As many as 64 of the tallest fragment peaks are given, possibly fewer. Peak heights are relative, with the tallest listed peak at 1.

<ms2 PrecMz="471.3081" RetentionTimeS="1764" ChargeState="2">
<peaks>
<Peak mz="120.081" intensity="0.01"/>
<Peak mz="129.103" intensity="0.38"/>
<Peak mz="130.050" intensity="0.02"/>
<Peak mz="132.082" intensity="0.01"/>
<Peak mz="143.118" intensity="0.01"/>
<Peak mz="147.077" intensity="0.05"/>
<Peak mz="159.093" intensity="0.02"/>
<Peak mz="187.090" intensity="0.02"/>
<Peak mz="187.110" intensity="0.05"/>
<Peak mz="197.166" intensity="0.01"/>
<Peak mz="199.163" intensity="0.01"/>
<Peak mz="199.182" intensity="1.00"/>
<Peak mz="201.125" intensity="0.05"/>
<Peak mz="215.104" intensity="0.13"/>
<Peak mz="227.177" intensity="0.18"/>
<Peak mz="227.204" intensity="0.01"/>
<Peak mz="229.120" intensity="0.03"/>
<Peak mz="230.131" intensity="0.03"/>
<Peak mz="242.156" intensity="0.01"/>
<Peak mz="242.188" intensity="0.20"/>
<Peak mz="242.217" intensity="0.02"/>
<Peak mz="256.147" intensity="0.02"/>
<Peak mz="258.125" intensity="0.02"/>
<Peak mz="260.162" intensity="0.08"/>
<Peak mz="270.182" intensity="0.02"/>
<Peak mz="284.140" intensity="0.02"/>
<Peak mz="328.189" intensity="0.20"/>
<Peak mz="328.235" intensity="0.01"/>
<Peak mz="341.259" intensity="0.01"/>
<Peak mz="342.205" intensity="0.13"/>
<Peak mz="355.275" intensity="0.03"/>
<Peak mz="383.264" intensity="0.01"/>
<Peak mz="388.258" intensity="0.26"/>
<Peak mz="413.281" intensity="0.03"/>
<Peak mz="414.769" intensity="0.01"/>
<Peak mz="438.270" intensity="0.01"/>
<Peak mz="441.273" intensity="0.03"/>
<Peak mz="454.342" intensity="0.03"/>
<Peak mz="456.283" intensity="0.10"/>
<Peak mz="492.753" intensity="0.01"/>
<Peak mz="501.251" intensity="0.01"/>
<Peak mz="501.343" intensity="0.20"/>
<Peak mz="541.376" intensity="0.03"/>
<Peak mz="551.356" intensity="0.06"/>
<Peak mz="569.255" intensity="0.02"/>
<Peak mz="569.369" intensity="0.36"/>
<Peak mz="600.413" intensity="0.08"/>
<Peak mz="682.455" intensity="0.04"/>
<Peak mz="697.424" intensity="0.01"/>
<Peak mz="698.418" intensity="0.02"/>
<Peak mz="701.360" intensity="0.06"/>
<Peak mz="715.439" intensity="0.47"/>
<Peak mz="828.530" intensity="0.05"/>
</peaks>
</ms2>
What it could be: {"LIDVIKIQ": "99%"}
Modified residues: none
Molecular formula: C44H80N10O12
Mass error: +6.3 ppm
Explained intensity: 74%
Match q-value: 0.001
Protein: Acetolactate synthase small subunit (SAMN02745219_02641, A0A1M6JL77)
Stretches of unproven order: none
Peak annotations: {"a2": 199.182, "y6": 715.439, "y3": 388.258, "y4": 501.343, "int IK": 242.188, "int IDV": 328.189, "b2": 227.177, "int DV": 215.104, "b3": 342.205, "int DVIK": 456.283, "y5": 600.413, "y2": 260.162, "y7": 828.530, "y1": 147.077, "int ID-CO": 201.125, "int DV-CO": 187.110, "b6": 682.455, "int IKI": 355.275, "int ID": 229.120, "b4": 441.273, "int VIKI": 454.342, "a4": 413.281, "y1-NH3": 130.050, "y6-NH3": 698.418, "int VIK": 341.259, "y6-H2O": 697.424, "y7^2": 414.769}

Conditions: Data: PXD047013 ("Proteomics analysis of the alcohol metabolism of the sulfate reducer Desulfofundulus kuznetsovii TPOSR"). The material is from Desulfofundulus sp. TPOSR. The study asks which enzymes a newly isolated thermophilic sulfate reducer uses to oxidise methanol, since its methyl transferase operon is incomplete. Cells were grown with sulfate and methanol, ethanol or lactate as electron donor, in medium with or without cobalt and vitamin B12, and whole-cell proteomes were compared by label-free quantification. Recorded for this sample: strain: TPOSR (DSM 110707); genome: GCF_011393055.1; material: cells; treatment: methanol (20 mM) as electron donor; time: mid-exponential phase. Proteins were proteolysed with trypsin. Instrument = Orbitrap Exploris 480; fragmentation = HCD.